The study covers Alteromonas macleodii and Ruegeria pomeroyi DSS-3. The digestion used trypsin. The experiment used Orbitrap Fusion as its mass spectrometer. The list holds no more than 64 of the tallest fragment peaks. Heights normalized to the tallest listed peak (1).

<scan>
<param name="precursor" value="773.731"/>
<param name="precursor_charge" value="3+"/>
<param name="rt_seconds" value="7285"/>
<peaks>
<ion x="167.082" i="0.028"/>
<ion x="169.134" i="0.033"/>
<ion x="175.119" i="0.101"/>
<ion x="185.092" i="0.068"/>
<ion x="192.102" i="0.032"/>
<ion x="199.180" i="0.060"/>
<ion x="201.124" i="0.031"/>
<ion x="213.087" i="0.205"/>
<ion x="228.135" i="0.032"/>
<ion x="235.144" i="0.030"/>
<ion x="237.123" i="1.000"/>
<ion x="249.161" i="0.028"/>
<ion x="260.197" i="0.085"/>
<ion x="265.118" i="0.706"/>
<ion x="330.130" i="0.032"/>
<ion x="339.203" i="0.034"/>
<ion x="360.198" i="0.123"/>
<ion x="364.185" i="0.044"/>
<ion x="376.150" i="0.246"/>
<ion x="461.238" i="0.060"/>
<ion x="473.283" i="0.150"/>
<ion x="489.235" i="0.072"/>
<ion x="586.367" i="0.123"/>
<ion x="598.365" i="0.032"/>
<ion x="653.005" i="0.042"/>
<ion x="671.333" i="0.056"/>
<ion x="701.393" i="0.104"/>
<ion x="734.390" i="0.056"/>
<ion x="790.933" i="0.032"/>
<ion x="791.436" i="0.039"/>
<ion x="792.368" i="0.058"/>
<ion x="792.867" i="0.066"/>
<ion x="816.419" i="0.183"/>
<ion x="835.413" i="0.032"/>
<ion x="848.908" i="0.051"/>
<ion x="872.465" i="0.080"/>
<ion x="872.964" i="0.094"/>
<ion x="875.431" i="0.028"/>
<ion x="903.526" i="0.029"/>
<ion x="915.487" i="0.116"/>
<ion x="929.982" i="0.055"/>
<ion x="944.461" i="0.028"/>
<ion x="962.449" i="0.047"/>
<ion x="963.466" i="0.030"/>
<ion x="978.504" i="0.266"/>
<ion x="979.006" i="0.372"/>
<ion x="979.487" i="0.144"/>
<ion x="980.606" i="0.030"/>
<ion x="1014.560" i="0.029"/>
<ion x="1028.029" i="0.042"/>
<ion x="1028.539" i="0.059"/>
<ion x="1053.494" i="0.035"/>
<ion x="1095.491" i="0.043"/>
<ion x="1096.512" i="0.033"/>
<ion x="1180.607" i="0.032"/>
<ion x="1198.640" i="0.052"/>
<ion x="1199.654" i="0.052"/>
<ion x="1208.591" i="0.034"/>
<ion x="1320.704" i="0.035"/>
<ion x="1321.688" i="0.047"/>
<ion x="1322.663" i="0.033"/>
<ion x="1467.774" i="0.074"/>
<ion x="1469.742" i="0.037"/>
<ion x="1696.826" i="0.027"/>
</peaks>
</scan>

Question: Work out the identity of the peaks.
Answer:
mz,ion
260.197,y2
903.526,y8
1320.704,y11
1467.774,y12
734.390,y12²⁺
790.933,y13²⁺
872.465,y14²⁺
929.982,y15²⁺
978.504,y16²⁺
1028.029,y17²⁺
265.118,b2
364.185,b3
461.238,b4
237.123,a2
185.092,int PD-CO
213.087,int PD
228.135,int NL
376.150,int PDY
489.235,int PDYI
791.436,y13²⁺ 13C
872.964,y14²⁺ 13C
979.006,y16²⁺ 13C
1028.539,y17²⁺ 13C

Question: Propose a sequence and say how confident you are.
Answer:
1. TYVPDYIFTC[Carbamidomethyl]RPATFNLLK, probability 99%